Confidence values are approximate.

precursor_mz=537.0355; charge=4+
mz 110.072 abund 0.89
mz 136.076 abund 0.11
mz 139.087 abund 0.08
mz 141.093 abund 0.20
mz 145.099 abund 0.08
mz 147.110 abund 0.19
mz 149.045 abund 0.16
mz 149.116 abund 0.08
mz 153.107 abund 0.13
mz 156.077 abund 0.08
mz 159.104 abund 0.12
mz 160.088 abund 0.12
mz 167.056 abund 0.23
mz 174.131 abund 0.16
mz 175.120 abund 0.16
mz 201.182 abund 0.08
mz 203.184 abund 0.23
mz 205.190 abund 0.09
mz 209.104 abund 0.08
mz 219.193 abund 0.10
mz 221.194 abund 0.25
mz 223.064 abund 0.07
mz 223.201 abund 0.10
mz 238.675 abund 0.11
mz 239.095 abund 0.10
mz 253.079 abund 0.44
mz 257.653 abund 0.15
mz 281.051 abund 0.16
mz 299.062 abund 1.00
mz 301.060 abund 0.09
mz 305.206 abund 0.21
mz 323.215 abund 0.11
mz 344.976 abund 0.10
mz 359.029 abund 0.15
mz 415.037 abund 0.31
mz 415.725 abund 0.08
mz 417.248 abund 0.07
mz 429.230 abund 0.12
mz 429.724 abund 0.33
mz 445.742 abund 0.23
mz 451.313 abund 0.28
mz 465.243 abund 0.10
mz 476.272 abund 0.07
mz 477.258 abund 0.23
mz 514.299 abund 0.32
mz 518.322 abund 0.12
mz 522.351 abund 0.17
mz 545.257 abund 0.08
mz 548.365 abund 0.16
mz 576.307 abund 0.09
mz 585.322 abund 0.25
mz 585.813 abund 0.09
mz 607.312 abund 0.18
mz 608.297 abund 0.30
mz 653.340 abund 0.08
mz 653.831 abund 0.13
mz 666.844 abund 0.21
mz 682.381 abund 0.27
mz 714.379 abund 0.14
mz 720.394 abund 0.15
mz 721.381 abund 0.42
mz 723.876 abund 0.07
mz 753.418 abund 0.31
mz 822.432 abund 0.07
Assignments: {"y1 +R": 175.120, "y3 +LE": 417.248, "y4 +P": 514.299, "y4^2": 257.653, "y6 +EA": 714.379, "b9^2": 585.322, "b10^2 +Y": 666.844, "b9-H2O^2": 576.307, "H immonium": 110.072, "Y immonium": 136.076}
Possible sequences:
- K[+304.2054]ASGPAHSEYVEAPLER, probability 45%
- [+304.2054]-KASGPAHSEYVEAPLER, probability 10%
Precursor neutral mass: 2144.113 Da

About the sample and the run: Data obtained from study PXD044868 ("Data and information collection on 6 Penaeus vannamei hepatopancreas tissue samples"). Organism: Penaeus vannamei. Recorded for this sample: material: hepatopancreas; treatment: white spot syndrome virus infection; time: 12 h post infection. Protease used: trypsin. What were the spectra measured on? Q Exactive HF.